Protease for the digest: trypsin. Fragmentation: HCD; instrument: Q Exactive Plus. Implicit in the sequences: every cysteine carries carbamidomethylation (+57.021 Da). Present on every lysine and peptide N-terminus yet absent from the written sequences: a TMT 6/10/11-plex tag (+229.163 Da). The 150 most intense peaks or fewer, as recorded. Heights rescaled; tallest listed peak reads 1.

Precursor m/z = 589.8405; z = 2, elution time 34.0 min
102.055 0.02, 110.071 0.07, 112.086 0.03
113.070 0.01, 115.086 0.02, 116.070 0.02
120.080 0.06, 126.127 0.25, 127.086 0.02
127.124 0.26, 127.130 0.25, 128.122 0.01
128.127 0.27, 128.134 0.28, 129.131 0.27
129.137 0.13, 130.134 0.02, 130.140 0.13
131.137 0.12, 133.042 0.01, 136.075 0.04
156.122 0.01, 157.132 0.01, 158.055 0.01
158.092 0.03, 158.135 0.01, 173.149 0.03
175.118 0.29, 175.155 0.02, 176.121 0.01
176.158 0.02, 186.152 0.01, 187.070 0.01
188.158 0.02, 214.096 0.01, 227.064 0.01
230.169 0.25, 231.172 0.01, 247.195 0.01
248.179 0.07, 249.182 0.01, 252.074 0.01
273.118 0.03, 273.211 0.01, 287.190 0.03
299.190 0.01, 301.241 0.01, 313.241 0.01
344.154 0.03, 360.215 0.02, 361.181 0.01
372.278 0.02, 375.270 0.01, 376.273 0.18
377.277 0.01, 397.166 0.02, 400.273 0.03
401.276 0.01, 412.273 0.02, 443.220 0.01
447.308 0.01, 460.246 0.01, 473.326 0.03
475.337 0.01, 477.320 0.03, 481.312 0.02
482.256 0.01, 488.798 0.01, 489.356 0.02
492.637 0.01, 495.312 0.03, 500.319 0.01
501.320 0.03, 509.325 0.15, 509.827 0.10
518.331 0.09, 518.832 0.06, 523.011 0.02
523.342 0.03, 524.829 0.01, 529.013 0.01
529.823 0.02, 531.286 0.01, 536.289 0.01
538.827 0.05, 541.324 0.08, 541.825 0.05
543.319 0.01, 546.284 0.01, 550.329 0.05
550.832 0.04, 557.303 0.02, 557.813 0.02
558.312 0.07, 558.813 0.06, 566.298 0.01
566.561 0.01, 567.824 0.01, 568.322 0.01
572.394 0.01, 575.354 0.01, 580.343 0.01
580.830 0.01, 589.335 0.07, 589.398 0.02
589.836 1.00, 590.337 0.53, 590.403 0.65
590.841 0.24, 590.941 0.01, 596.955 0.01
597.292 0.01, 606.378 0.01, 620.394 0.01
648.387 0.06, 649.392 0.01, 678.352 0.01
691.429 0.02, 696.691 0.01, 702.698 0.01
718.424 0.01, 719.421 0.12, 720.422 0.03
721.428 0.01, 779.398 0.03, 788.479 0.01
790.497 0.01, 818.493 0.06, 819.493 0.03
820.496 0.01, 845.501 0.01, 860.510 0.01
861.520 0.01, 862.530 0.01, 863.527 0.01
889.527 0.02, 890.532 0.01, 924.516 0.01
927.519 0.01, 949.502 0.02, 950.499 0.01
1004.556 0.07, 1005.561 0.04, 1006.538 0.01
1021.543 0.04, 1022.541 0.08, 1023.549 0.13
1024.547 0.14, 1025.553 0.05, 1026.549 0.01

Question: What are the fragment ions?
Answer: {"175.118": "y1", "361.181": "y3", "460.246": "y4", "531.286": "y5", "678.352": "y6", "779.398": "y7", "287.190": "b1", "400.273": "b2", "501.320": "b3", "648.387": "b4", "719.421": "b5", "818.493": "b6", "889.527": "b7", "1004.556": "b8", "158.092": "y1-NH3", "273.118": "y2-NH3", "344.154": "y3-NH3", "443.220": "y4-NH3", "372.278": "a2", "473.326": "a3", "620.394": "a4", "691.429": "a5", "790.497": "a6", "580.830": "precursor-H2O(2+)", "589.836": "precursor(2+)", "112.086": "imm(R-NH3)", "120.080": "imm(F)", "230.169": "cleaved tag", "126.127": "reporter ion", "127.124": "reporter ion", "127.130": "reporter ion", "128.122": "reporter ion", "128.127": "reporter ion", "128.134": "reporter ion", "129.131": "reporter ion", "129.137": "reporter ion", "130.134": "reporter ion", "130.140": "reporter ion", "131.137": "reporter ion", "176.121": "y1 13C", "231.172": "cleaved tag 13C", "401.276": "b2 13C", "590.337": "precursor(2+) 13C", "590.841": "precursor(2+) 13C2", "649.392": "b4 13C", "720.422": "b5 13C", "721.428": "b5 13C2", "819.493": "b6 13C", "820.496": "b6 13C2", "890.532": "b7 13C", "1005.561": "b8 13C"}

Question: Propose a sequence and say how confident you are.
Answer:
* GLTFAVADR (confidence 99%)

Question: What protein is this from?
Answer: Protein disulfide-isomerase (pdia7, Q6NXB9), residues 285 to 293.

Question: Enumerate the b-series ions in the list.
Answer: b1, b2, b3, b4, b5, b6, b7 and b8.

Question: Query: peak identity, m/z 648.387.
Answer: The ion at m/z 648.387 is b4, corresponding to the first 4 residues (GLTF), charge 1+.

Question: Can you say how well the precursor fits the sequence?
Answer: The calculated m/z comes out at 589.8402, for an error of +0.5 ppm.